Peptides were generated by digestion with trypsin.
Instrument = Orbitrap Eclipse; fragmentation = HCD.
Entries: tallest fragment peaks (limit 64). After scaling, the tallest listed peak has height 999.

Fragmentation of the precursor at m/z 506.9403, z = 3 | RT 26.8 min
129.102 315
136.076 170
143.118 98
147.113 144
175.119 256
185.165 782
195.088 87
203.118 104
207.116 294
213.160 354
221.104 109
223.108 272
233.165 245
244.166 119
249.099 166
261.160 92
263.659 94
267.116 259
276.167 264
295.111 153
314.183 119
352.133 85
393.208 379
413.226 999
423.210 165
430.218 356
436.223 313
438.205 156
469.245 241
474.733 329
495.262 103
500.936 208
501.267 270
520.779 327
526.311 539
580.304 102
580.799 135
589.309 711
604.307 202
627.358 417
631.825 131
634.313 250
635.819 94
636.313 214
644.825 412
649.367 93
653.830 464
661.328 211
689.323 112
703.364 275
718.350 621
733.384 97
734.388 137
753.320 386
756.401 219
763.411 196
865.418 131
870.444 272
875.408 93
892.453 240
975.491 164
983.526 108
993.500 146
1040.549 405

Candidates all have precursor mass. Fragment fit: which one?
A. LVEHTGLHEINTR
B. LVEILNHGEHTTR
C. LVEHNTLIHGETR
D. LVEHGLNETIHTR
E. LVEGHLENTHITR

Option D. The b and y ions that match come to 9 for A, 6 for B, 9 for C, 21 for D and 15 for E.

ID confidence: 0.99
Labelled peaks: 175.12 [y1], 276.17 [y2], 413.23 [y3], 207.12 [y3++], 526.31 [y4], 263.66 [y4++], 627.36 [y5], 314.18 [y5++], 756.40 [y6], 870.44 [y7], 983.53 [y8], 1040.55 [y9], 520.78 [y9++], 589.31 [y10++], 393.21 [y10+++], 653.83 [y11++], 436.22 [y11+++], 703.36 [y12++], 469.25 [y12+++], 213.16 [b2], 649.37 [b6], 763.41 [b7], 892.45 [b8], 993.50 [b9], 580.30 [y10-H2O++], 580.80 [y10-NH3++], 644.83 [y11-H2O++], 975.49 [b9-H2O], 185.17 [a2], 500.94 [precursor-H2O+++], 501.27 [precursor-NH3+++], 195.09 [internal-HG]